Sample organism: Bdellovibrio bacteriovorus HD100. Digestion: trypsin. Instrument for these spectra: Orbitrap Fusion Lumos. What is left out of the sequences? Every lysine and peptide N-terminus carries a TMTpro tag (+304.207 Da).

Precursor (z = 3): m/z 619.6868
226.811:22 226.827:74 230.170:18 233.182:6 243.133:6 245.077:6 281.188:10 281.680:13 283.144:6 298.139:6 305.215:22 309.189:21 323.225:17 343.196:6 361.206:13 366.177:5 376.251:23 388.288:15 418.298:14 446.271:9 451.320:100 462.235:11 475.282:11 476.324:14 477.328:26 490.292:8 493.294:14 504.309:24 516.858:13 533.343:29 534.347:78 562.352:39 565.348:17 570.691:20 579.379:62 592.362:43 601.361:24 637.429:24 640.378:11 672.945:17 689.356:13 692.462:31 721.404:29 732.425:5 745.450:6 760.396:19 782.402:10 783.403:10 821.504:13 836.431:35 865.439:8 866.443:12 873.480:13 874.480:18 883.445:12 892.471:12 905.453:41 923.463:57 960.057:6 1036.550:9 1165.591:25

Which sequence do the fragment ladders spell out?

Neutral precursor mass: 1856.039 Da, from m/z 619.6868 at charge 3+.

y-ion series, C-terminus onward, starting at 19.018 (water plus a proton):
y1 451.320: +432.302 = K(+304.21)
y2 579.379: +128.059 = Q
y3 692.462: +113.083 = L/I
y4 821.504: +129.042 = E
Spacing between the final y ion and MH+: 1035.54 = a gap (residues unknown)

b ions read from the N-terminal end; the starting point is a proton (1.007):
b2 493.294: +492.287 = a gap that fits G + M, or S + T, after taking off the terminal +304.21 (order open)
b3 592.362: +99.068 = V
b4 721.404: +129.042 = E
b5 836.431: +115.027 = D
b6 923.463: +87.032 = S
b7 1036.550: +113.087 = L/I
b8 1165.591: +129.041 = E
From the last b ion to the whole peptide (MH+, less water): 673.44 = a gap (residues unknown)

Partial sequence: [492.287 Da]VEDSLELQK. Any L could be I.

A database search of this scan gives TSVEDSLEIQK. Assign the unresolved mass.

492.287 Da is [TMTpro]-TS, whose residues add up to 492.287.
The peptide's calculated mass is 1856.039 Da.

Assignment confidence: 99%
Fragment assignments:
m/z 451.32: y(1)+
m/z 579.38: y(2)+
m/z 923.46: b(6)+
m/z 592.36: b(3)+
m/z 905.45: b(6)-H2O+
m/z 562.35: y(2)-NH3+
m/z 836.43: b(5)+
m/z 692.46: y(3)+
m/z 721.40: b(4)+
m/z 1165.59: b(8)+
m/z 305.22: cleaved tag
m/z 493.29: b(2)+
m/z 281.68: y(2)-NH3++
m/z 821.50: y(4)+
m/z 475.28: b(2)-H2O+
m/z 1036.55: b(7)+
m/z 243.13: int(LE)
m/z 245.08: int(ED)